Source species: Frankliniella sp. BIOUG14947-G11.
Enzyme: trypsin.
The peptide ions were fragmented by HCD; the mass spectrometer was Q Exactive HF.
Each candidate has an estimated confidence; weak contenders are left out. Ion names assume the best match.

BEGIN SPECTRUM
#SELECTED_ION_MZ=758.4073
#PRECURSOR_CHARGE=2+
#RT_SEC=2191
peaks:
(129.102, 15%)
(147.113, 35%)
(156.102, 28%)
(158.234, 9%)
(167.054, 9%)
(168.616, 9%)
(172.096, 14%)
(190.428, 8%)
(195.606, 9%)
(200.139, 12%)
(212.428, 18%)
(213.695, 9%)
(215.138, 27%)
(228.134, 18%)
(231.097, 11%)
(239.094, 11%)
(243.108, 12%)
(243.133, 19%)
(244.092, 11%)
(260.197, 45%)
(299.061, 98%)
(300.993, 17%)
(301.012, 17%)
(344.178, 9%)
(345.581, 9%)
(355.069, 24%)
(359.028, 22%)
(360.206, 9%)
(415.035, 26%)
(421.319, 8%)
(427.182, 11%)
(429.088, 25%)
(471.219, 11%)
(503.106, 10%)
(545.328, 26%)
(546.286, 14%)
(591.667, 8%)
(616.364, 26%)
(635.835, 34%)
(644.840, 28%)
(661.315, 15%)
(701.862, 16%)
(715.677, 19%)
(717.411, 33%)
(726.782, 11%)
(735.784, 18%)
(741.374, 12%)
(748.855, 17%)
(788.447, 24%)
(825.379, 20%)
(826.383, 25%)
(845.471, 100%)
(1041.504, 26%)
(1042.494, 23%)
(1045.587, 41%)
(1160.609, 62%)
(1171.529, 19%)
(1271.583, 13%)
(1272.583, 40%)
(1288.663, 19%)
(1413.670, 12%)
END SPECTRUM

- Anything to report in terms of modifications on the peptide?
  Yes. On the peptide: lactylation on K5.

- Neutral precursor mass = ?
  Result 1514.800 Da; calc: (m/z − 1.00728) × 2.

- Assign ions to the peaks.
  y1 147.113
y2 260.197
y5 545.328
y6 616.364
y7 717.411
y8 788.447
y9 845.471
y10 1045.587
y11 1160.609
y12 1288.663
y12²⁺ 644.840
y13²⁺ 701.862
b2 228.134
b4 471.219
y1-H2O 129.102
y12-H2O²⁺ 635.835
a2 200.139
int(AGD) 244.092

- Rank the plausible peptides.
  LNQDK(lac)GATAGDIIK [very likely, 90%]